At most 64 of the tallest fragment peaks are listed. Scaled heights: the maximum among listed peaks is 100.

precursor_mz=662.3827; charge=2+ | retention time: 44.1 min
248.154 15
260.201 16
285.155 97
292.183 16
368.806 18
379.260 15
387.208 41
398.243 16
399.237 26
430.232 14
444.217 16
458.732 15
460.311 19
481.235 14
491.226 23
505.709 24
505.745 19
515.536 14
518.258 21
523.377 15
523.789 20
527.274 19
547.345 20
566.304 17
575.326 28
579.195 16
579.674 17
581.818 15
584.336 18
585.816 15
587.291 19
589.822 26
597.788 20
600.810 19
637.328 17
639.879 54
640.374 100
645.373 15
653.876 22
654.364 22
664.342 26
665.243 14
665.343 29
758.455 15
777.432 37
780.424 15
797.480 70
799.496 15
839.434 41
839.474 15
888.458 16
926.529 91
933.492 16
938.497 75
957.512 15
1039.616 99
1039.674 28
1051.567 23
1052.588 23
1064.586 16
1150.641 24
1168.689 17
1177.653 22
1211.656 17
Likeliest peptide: (cam)-VQIEHISSLIK, probability 85%
Mods: carbamidomethylation on the N-terminus | Formula: C59H102N16O18 | Calculated mass: 1322.7558 Da | Bond coverage: 9 of 10 | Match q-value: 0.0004 | Protein: 26S proteasome non-ATPase regulatory subunit 11 (PSMD11, O00231) | Position in protein: 345-355 | Protein's organism: Homo sapiens
Labelled peaks:
  260.20 y2
  460.31 y4
  547.35 y5
  797.48 y7
  926.53 y8
  1039.62 y9
  584.34 y10(2+)
  285.16 b2
  398.24 b3
  527.27 b4
  664.34 b5
  777.43 b6
  1064.59 b9
  1177.65 b10
  1150.64 y10-NH3
  575.33 y10-H2O(2+)
  933.49 b8-H2O
  523.79 b9-H2O(2+)
  653.88 precursor-NH3(2+)

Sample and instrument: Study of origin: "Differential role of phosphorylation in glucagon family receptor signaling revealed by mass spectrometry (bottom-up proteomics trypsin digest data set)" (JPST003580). Source organism: Homo sapiens. Experimental condition: strain: FreeStyle 293-F; material: cells; treatment: vehicle (DMSO); time: 10 min. Proteins were cut into peptides with trypsin.